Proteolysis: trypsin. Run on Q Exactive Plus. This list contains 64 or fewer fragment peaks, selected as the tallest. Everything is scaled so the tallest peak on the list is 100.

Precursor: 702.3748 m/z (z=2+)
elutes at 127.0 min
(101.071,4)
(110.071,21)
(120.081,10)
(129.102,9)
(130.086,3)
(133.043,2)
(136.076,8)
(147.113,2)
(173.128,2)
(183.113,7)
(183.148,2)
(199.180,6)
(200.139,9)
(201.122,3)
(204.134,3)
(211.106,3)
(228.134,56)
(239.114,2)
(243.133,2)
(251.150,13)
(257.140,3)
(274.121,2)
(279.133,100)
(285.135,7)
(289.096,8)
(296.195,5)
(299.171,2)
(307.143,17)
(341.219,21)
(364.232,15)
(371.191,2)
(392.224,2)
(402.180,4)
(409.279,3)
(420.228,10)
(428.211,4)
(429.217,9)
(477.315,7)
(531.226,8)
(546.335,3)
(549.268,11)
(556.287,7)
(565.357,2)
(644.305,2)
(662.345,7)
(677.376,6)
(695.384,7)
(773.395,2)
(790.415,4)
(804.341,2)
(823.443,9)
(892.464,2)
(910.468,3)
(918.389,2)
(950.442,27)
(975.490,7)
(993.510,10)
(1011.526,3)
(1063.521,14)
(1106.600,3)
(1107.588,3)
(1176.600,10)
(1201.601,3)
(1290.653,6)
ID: INLLC(cam)QIEIC(cam)K
Confidence: almost certain, 99%
PTMs: carbamidomethylation on C5 and carbamidomethylation on C10
Elemental formula: C60H106N16O18S2
Mass error: +2.7 ppm
Explained intensity: 42%
Backbone bonds with an ion: 10 of 10
Interpreted peaks: immonium Q 101.071; y1-H2O 129.102; y1-NH3 130.086; immonium C(cam) 133.043; y1 147.113; a2 200.139; b2-NH3 211.106; b2 228.134; y2 307.143; b3 341.219; internal QIE 371.191; internal LC(cam)Q 402.180; y3 420.228; internal C(cam)QIE 531.226; y4 549.268; y5 662.345; y6-NH3 773.395; y6 790.415; y7 950.442; y8 1063.521; y9 1176.600; y10 1290.653